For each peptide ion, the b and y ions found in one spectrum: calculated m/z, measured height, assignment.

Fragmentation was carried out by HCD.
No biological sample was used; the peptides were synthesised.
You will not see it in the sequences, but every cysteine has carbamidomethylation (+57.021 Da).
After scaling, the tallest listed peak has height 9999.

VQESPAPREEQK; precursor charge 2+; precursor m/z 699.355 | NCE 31
147.113/929 (y1+)
228.134/9101 (b2+)
275.171/693 (y2+)
357.177/3359 (b3+)
444.209/1568 (b4+)
477.754/1005 (y8++)
521.270/1173 (y9++)
585.791/1048 (y10++)
649.820/2210 (y11++)
786.410/2358 (y6+)
857.448/693 (y7+)
954.500/9999 (y8+)
1041.532/5693 (y9+)
1123.538/1063 (b10+)
1170.575/8774 (y10+)
1251.596/1327 (b11+)

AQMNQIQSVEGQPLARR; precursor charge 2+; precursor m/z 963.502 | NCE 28
175.119/6376 (y1+)
200.103/2973 (b2+)
331.143/702 (b3+)
445.186/514 (b4+)
573.245/2252 (b5+)
612.394/754 (y5+)
686.329/3022 (b6+)
797.474/9999 (y7+)
863.954/769 (y15++)
1000.488/897 (b9+)
1129.531/2551 (b10+)

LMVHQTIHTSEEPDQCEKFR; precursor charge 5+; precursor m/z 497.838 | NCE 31
175.119/3383 (y1+)
241.133/381 (b4++)
245.132/1186 (b2+)
322.187/1525 (y2+)
360.503/3361 (y8+++)
370.181/978 (y5++)
434.211/2895 (y6++)
450.282/1216 (y3+)
480.758/1081 (b8++)
481.259/1227 (b4+)
491.724/2153 (y7++)
540.251/9999 (y8++)
540.256/9999 (b14+++)
554.911/813 (y13+++)
579.325/2247 (y4+)
604.772/648 (y9++)
609.318/585 (b5+)
639.319/2302 (b11++)
668.974/818 (y16+++)
669.293/1366 (y10++)
703.840/1052 (b12++)
710.365/728 (b6+)
712.809/1398 (y11++)
714.660/1716 (y17+++)
739.356/2702 (y5+)
763.333/1472 (y12++)
867.414/901 (y6+)
982.441/528 (y7+)
1079.494/735 (y8+)

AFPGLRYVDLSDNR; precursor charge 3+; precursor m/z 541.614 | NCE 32
175.119/222 (y1+)
219.113/612 (b2+)
246.114/49 (y4++)
289.162/3047 (y2+)
302.656/60 (y5++)
404.189/324 (y3+)
491.221/1271 (y4+)
569.286/93 (y9++)
604.305/1579 (y5+)
625.828/437 (y10++)
654.339/3786 (y11++)
702.865/9999 (y12++)
719.332/807 (y6+)
776.399/62 (y13++)
981.464/228 (y8+)
1019.531/335 (b9+)

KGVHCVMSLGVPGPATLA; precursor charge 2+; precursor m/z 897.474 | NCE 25
203.139/74 (y2+)
285.192/66 (b3+)
304.187/131 (y3+)
422.251/220 (b4+)
472.277/723 (y5+)
529.298/204 (y6+)
535.268/153 (b10++)
582.282/100 (b5+)
584.802/292 (b11++)
626.351/9999 (y7+)
633.328/200 (b12++)
661.839/210 (b13++)
681.350/254 (b6+)
710.365/120 (b14++)
725.419/169 (y8+)
745.884/586 (b15++)
782.441/260 (y9+)
796.408/1053 (b16++)
812.391/397 (b7+)
852.950/1209 (b17++)
895.525/69 (y10+)
899.423/178 (b8+)
982.557/70 (y11+)
1012.507/587 (b9+)
1069.528/529 (b10+)
1113.597/48 (y12+)
1168.597/8442 (b11+)
1265.649/126 (b12+)
1322.671/316 (b13+)
1490.761/49 (b15+)

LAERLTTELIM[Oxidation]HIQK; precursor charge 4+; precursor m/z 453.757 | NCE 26
147.113/1279 (y1+)
185.128/1260 (b2+)
275.171/373 (y2+)
336.679/335 (y5++)
342.706/93 (b6++)
388.255/181 (y3+)
393.221/561 (y6++)
393.229/561 (b7++)
448.251/95 (y11+++)
449.763/1213 (y7++)
457.751/472 (b8++)
470.272/164 (b4+)
500.285/627 (y12+++)
514.284/599 (y8++)
514.293/599 (b9++)
525.314/994 (y4+)
543.299/4680 (y13+++)
564.808/660 (y9++)
566.978/9999 (y14+++)
583.356/117 (b5+)
615.332/150 (y10++)
672.350/1721 (y5+)
684.404/421 (b6+)
712.882/373 (b12++)
785.434/1144 (y6+)
785.452/1144 (b7+)
898.518/327 (y7+)
914.494/998 (b8+)
1027.560/322 (y8+)
1027.578/322 (b9+)

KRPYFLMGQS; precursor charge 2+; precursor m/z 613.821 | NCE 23
106.050/152 (y1+)
234.108/1289 (y2+)
285.203/1791 (b2+)
291.130/1496 (y3+)
403.240/450 (b6++)
422.170/1221 (y4+)
468.760/1401 (b7++)
497.271/887 (b8++)
535.254/662 (y5+)
545.319/443 (b4+)
561.300/9999 (b9++)
682.323/145 (y6+)
692.388/1144 (b5+)
805.472/2739 (b6+)
936.512/4497 (b7+)
942.439/1311 (y8+)
993.534/2148 (b8+)
1098.540/193 (y9+)
1121.592/231 (b9+)

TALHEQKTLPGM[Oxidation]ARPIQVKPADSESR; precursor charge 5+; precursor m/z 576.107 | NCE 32
173.092/2636 (b2+)
175.119/996 (y1+)
262.151/1774 (y2+)
270.149/185 (b7+++)
286.176/338 (b3+)
297.151/158 (y8+++)
381.175/5493 (y7++)
391.194/207 (y3+)
404.719/593 (b7++)
423.235/862 (b4+)
445.222/784 (y8++)
455.243/2080 (b8++)
478.226/1972 (y4+)
511.785/1545 (b9++)
552.278/1158 (b5+)
586.637/457 (y16+++)
587.654/402 (b16+++)
593.253/1683 (y5+)
618.988/9623 (y17+++)
630.340/1572 (b17+++)
656.683/1333 (y18+++)
663.363/693 (b18+++)
664.290/1603 (y6+)
680.336/1198 (b6+)
690.365/543 (y19+++)
761.342/9999 (y7+)
808.431/940 (b7+)
829.444/543 (b23+++)
889.437/400 (y8+)
909.479/523 (b8+)
927.978/1041 (y17++)
945.007/620 (b17++)
1022.563/392 (b9+)

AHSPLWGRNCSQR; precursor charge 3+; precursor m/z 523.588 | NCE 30
175.119/525 (y1+)
209.103/4509 (b2+)
296.135/1467 (b3+)
439.206/97 (y7++)
532.246/217 (y8++)
588.788/172 (y9++)
637.315/7216 (y10++)
664.283/276 (y5+)
680.831/9999 (y11++)
749.360/209 (y12++)
749.373/209 (b7+)

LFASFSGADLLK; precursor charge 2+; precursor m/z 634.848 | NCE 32
147.113/1205 (y1+)
260.197/1527 (y2+)
261.160/9452 (b2+)
332.197/1860 (b3+)
373.281/2077 (y3+)
419.229/545 (b4+)
425.737/238 (y8++)
488.308/1094 (y4+)
559.345/502 (y5+)
616.366/2580 (y6+)
703.398/5258 (y7+)
850.467/3222 (y8+)
896.415/197 (b9+)
937.499/5737 (y9+)
1008.536/9999 (y10+)
1155.604/1218 (y11+)